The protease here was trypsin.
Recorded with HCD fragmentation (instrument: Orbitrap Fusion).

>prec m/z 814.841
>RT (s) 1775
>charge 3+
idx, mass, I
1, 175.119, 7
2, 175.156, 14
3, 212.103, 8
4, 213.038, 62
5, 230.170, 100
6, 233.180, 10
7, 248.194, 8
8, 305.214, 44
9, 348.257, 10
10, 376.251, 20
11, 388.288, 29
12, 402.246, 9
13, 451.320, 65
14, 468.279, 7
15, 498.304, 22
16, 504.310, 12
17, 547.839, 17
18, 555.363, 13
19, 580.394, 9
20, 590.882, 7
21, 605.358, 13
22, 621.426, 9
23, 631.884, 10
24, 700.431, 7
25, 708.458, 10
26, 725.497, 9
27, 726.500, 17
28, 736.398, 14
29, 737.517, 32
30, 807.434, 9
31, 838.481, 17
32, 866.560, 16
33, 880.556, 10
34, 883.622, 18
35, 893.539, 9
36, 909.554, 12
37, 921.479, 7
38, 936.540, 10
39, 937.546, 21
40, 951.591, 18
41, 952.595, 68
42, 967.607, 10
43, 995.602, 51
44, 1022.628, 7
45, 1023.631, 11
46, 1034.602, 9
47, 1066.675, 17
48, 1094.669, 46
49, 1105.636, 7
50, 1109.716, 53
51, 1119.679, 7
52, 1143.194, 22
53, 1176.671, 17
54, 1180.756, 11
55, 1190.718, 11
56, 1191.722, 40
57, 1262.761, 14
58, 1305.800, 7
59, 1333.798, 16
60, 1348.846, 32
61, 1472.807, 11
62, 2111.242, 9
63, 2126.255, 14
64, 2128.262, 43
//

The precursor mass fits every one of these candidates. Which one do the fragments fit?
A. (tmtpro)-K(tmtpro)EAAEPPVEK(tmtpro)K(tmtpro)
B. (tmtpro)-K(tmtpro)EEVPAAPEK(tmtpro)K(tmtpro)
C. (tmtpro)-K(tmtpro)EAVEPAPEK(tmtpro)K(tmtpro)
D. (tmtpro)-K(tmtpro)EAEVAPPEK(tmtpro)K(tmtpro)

The answer is B.

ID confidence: 99%
Identified fragments: 305.21: whole tag, 451.32: y1, 498.30: b3(2+), 547.84: b4(2+), 555.36: y4(2+), 590.88: y5(2+), 631.88: b6(2+), 737.52: b1, 866.56: b2, 883.62: y2, 967.61: a3, 995.60: b3, 1066.68: a4, 1094.67: b4, 1109.72: y4, 1180.76: y5, 1191.72: b5, 1262.76: b6, 1305.80: a7, 1333.80: b7, 1348.85: y7